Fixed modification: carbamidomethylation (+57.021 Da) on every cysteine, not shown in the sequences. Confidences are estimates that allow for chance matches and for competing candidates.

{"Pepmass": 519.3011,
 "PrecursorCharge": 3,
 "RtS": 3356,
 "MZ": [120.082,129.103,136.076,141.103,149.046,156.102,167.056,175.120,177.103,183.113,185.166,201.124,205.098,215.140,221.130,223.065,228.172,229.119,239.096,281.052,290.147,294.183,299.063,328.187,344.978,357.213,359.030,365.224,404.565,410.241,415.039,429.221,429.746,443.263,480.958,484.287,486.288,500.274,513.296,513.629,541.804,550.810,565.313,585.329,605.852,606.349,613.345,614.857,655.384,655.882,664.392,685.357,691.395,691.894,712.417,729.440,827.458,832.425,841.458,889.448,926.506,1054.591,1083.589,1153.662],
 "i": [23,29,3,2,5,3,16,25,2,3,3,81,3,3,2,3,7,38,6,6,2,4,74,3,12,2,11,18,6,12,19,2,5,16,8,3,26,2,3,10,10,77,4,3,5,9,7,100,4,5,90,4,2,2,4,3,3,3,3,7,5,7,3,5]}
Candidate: DIVKELEVAIRN(deam)R
Estimated probability: 0.99
Monoisotopic mass: 1554.8730 Da; Precursor mass error: +5.5 ppm; Intensity explained: 68%; Taxon: Homo sapiens; Observed mass: 1554.881 Da
Annotated peaks: 175.120 y1; 290.147 y2; 729.440 y6; 365.224 y6²⁺; 429.746 y7²⁺; 486.288 y8²⁺; 550.810 y9²⁺; 614.857 y10²⁺; 410.241 y10³⁺; 664.392 y11²⁺; 443.263 y11³⁺; 480.958 y12³⁺; 229.119 b2; 328.187 b3; 585.329 b5; 827.458 b7; 691.395 b12²⁺; 429.221 y3-NH3; 613.345 y5-NH3; 712.417 y6-NH3; 841.458 y7-NH3; 1083.589 y9-NH3; 541.804 y9-H2O²⁺; 605.852 y10-H2O²⁺; 606.349 y10-NH3²⁺; 655.384 y11-H2O²⁺; 655.882 y11-NH3²⁺; 201.124 a2; 513.296 precursor-H2O³⁺; 513.629 precursor-NH3³⁺; 228.172 VK internal; 357.213 VKE internal; 500.274 KELE internal; 691.894 b12²⁺ 13C

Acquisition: Organism of origin: Homo sapiens. The peptides result from digestion with trypsin. The peptide ions were fragmented by HCD.